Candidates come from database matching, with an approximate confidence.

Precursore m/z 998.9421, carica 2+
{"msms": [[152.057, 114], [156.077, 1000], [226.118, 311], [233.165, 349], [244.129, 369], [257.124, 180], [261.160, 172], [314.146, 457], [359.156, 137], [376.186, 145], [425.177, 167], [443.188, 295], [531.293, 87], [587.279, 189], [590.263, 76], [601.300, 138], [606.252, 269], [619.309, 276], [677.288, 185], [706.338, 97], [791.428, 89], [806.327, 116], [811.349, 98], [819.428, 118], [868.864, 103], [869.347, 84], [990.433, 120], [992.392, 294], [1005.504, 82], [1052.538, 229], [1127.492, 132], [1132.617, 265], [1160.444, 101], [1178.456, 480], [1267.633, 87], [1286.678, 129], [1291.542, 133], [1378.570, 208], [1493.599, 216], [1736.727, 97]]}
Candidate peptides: {"FLDKDSLGEGEEAYEGTH": "99%"}
Mods: none
Molecular formula: C86H125N21O34
Monoisotopic mass: 1995.8698 Da
Precursor error: -0.1 ppm
Explained intensity: 81%
Backbone bonds with an ion: 14 of 17
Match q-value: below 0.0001
Source protein: TRAP transporter small permease protein (SPO2572, Q5LQC0)
Stretches of unproven order: F1-L2, G8-E9, G10-E11
Peaks accounted for: 156.077 (y1), 233.165 (a2), 244.129 (internal DK), 257.124 (y2), 261.160 (b2), 314.146 (y3), 359.156 (internal DKD), 376.186 (b3), 425.177 (y4-H2O), 443.188 (y4), 587.279 (b11-H2O(2+)), 601.300 (b5-H2O), 606.252 (y5), 619.309 (b5), 677.288 (y6), 706.338 (b6), 791.428 (a7), 806.327 (y7), 811.349 (y15(2+)), 819.428 (b7), 868.864 (y16(2+)), 990.433 (p-NH3(2+)), 992.392 (y9), 1160.444 (y11-H2O), 1178.456 (y11), 1291.542 (y12), 1378.570 (y13), 1493.599 (y14), 1736.727 (y16)

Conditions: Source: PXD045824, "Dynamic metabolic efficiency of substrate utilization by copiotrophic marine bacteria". Species in the dataset: Alteromonas macleodii and Ruegeria pomeroyi DSS-3. Conditions of this sample: strain: DSS-3; material: cells; medium: glucose + acetate. The peptides come from proteins digested with trypsin. Acquisition instrument: Orbitrap Fusion.